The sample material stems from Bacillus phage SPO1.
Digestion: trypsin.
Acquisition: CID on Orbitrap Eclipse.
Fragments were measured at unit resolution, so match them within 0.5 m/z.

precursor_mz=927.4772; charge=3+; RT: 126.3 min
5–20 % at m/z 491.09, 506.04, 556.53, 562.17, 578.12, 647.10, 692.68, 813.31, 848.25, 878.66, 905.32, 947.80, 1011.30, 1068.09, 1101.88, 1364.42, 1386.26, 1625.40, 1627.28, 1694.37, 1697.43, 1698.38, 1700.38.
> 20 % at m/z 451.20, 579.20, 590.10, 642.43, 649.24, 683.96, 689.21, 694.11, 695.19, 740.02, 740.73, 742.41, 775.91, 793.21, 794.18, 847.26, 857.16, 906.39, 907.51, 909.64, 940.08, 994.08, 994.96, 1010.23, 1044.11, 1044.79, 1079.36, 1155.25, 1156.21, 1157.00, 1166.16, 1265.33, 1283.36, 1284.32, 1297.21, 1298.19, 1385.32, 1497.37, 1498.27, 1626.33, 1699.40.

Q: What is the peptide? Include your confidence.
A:
1) [TMTpro]-DVQSLYTDASIQSQM[Oxidation]VDQK[TMTpro] - 0.99

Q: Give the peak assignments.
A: y1 = 451.20, y2 = 579.20, y3 = 694.11, y4 = 793.21, y5 = 940.08, y7 = 1155.25, y7 2+ = 578.12, y8 = 1283.36, y8 2+ = 642.43, y10 2+ = 742.41, b3 = 647.10, b5 = 847.26, b6 = 1010.23, b9 2+ = 649.24, b10 2+ = 692.68, b11 = 1497.37, b12 = 1625.40, b12 2+ = 813.31, b13 2+ = 857.16, b15 2+ = 994.96, b16 2+ = 1044.11, b17 2+ = 1101.88, y2-NH3 = 562.17, y8-H2O = 1265.33, a2 = 491.09, y3 13C = 695.19, y4 13C = 794.18, b5 13C = 848.25, b6 13C = 1011.30, y8 13C = 1284.32